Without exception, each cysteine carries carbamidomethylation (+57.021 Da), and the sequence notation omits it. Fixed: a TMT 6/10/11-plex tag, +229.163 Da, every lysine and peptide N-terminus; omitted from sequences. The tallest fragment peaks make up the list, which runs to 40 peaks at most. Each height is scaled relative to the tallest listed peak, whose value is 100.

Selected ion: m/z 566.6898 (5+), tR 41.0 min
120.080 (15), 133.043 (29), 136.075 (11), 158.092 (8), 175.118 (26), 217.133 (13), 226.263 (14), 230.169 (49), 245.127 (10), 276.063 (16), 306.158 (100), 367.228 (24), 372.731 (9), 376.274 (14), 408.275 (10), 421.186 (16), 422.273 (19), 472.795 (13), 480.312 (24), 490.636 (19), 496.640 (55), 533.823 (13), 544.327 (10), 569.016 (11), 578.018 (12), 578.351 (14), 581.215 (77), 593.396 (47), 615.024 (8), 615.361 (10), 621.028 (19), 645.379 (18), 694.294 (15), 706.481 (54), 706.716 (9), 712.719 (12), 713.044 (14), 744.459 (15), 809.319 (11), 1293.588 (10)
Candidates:
* HILIHTGEKPFECDICDMR: 0.99
Modified residues: only the fixed ones
Elemental formula: C117[13C]8H199N31[15N]2O35S3
Monoisotopic mass: 2828.4178 Da
Intensity explained: 83%
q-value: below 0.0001
Protein: Zinc finger protein 740 (ZNF740, Q8NDX6)
Location: 119-137
Protein's organism: Homo sapiens
Measured neutral mass: 2828.413 Da
Stretches of unproven order: G7-K9, P10-F11
Fragment ions: 120.08 -> immonium F | 133.04 -> immonium C(cam) | 158.09 -> y1-NH3 | 175.12 -> y1 | 217.13 -> int. PF-CO | 230.17 -> tag ion | 245.13 -> int. PF | 276.06 -> int. CD | 306.16 -> y2 | 367.23 -> b1 | 421.19 -> y3 | 422.27 -> b5++ | 472.80 -> b6++ | 480.31 -> b2 | 496.64 -> b9+++ | 544.33 -> int. GEK | 578.02 -> b11+++ | 578.35 -> b11+++ isotope | 581.22 -> y4 | 593.40 -> b3 | 621.03 -> b12+++ | 645.38 -> int. TGEK | 694.29 -> y5 | 706.48 -> b4 | 712.72 -> b14+++ | 744.46 -> b9++ | 809.32 -> y6

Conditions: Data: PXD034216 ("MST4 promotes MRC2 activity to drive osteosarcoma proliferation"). The sample analysed here came from Homo sapiens. The sample: strain: SaOS-2; material: osteosarcoma cells; tmt mix: MST4 overexpression and empty vector control, three replicates each. Protein cleavage by trypsin. MS/MS on Orbitrap Fusion, fragmentation by HCD.